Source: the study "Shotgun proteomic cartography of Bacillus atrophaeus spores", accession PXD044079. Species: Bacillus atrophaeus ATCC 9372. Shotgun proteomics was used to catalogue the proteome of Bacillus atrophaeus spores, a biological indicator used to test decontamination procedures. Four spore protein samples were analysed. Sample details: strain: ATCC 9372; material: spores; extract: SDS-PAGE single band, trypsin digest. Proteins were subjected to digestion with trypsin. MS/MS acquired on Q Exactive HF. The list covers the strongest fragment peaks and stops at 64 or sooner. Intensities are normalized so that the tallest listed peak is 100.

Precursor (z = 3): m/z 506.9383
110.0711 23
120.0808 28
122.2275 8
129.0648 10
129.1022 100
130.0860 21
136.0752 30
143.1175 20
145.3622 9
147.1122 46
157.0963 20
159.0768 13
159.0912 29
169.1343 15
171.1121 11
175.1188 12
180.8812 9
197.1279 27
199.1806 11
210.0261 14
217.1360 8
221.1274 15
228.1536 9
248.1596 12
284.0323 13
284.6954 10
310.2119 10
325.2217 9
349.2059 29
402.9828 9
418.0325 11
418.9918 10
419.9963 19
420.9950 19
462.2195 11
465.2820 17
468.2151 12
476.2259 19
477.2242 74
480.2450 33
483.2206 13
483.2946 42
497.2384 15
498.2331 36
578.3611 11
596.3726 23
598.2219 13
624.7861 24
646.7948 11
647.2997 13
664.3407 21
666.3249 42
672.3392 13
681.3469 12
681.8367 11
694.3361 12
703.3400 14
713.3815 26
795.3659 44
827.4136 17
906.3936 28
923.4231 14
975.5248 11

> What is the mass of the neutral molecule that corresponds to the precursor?
The neutral mass is 1517.793 Da, from (m/z − 1.00728) × 3.

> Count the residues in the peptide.
Number of residues: 13.

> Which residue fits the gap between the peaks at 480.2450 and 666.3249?
The observed gap, 186.0799, agrees with the residue mass of tryptophan (W), 186.0793.

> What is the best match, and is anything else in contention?
ASKPVIQEWMTTK
Est. probability: 99%

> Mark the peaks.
[(129.1022, "y1-H2O"), (147.1122, "y1"), (795.3659, "y6"), (666.3249, "y5"), (483.2946, "b5"), (480.2450, "y4"), (159.0912, "W immonium"), (349.2059, "y3"), (906.3936, "y7-NH3"), (596.3726, "b6"), (130.0860, "y1-NH3"), (465.2820, "b5-H2O"), (923.4231, "y7"), (159.0768, "b2"), (248.1596, "y2"), (462.2195, "y7(2+)"), (578.3611, "b6-H2O"), (310.2119, "int. PVI"), (325.2217, "int. KPV")]

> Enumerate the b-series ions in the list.
b2, b5 and b6.